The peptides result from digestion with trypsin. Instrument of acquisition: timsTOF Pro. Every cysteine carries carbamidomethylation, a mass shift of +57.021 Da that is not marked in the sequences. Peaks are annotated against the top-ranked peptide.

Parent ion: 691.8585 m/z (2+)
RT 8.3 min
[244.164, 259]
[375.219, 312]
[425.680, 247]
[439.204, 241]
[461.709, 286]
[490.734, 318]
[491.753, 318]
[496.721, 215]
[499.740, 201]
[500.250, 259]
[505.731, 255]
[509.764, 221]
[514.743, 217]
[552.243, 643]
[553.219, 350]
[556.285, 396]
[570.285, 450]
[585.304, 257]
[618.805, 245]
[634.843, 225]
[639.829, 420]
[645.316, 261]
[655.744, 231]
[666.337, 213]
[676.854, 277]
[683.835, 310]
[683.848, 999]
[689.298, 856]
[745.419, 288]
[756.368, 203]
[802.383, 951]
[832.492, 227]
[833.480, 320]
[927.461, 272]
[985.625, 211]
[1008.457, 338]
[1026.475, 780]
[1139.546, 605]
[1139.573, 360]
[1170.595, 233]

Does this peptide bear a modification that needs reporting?
No, none.

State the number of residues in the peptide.
12 residues in total.

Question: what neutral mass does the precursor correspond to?
In daltons, 1381.702, from (m/z − 1.00728) × 2.

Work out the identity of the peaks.
244.164	y2
585.304	y10^2+
634.843	y11^2+
552.243	b5
689.298	b6
802.383	b7
1026.475	b9
1139.573	b10
570.285	b10^2+
618.805	b11^2+
1008.457	b9-H2O

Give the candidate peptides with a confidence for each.
NVSHNHISHIPK, probability 99%

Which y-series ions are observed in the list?
y2, y10 and y11.